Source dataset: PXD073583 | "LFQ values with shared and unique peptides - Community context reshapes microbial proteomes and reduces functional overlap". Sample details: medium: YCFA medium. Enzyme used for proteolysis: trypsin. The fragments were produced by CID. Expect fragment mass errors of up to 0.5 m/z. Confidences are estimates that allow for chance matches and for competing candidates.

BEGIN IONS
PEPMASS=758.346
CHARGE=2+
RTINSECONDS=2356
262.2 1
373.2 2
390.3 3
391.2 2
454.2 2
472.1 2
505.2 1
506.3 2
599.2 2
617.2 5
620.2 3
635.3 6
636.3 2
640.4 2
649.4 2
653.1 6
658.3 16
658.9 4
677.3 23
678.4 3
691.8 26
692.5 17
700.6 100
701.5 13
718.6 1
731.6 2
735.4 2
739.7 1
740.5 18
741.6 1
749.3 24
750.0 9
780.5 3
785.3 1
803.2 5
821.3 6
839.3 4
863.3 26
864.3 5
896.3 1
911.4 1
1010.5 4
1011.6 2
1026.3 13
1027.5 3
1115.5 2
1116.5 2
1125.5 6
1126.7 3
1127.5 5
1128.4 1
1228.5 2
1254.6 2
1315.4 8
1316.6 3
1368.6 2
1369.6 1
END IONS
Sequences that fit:
#1 TVSTTYWGNDESR: high, 90%
Theoretical neutral mass: 1514.6638 Da; Share of listed intensity explained: 43%; Bonds covered: 10 of 12; Protein match: Oligopeptide transport system substrate-binding protein (SAMN02745229_00303, A0A1M5QH46); Species: Butyrivibrio fibrisolvens; Precursor neutral mass: 1514.677 Da; Peptide ends: one end was not made by the enzyme; Residues whose order the peaks leave open: T1-V2, S12-R13
Peak labels: {"506.3": "y4", "620.2": "y5 +N", "677.3": "y6 +G", "863.3": "y7 +W", "1026.3": "y8 +Y", "1127.5": "y9 +T", "1228.5": "y10 +T", "1315.4": "y11 +S", "658.3": "y11(2+)", "653.1": "b6", "839.3": "b7 +W", "896.3": "b8 +G", "1010.5": "b9 +N", "1125.5": "b10 +D", "1254.6": "b11 +E", "649.4": "y11-H2O(2+)", "635.3": "b6-H2O", "821.3": "b7-H2O", "749.3": "p-H2O(2+)", "636.3": "b6-H2O M+1", "678.4": "y6 M+1", "864.3": "y7 M+1", "1011.6": "b9 M+1", "1126.7": "b10 M+1", "1128.4": "y9 M+1", "1316.6": "y11 M+1"}